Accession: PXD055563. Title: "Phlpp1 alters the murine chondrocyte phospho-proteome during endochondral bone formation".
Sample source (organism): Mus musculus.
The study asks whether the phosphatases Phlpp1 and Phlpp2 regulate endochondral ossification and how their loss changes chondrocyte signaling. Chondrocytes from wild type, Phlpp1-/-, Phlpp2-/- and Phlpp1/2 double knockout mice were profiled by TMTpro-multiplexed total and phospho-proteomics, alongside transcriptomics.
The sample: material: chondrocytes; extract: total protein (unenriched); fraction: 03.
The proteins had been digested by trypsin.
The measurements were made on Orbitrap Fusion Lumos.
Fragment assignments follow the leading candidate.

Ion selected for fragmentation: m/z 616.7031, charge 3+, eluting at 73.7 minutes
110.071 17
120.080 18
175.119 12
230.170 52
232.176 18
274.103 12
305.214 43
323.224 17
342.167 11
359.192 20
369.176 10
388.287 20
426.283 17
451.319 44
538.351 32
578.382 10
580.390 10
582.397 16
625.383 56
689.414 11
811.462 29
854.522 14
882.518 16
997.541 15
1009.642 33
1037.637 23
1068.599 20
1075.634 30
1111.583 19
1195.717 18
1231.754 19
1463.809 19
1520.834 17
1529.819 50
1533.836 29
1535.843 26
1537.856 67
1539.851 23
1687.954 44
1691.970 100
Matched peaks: 451.32 [y1]; 538.35 [y2]; 625.38 [y3]; 811.46 [y4]; 997.54 [y5]; 1111.58 [y6]; 426.28 [b2^2]; 1037.64 [b3]; 1009.64 [a3]; 305.21 [cleaved tag]
Possible peptides:
- (tmtpro)-K(tmtpro)NWWSSK(tmtpro) - very strong
Modified residues: a TMTpro tag on the N-terminus, a TMTpro tag on K1 and a TMTpro tag on K7
Elemental formula: C68[13C]21H137N15[15N]6O20
Precursor error: -0.0 ppm
Share of listed intensity explained: 29%
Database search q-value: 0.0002
Protein's organism: Mus musculus
Measured neutral mass: 1847.087 Da
Order not fixed by the main ion series: none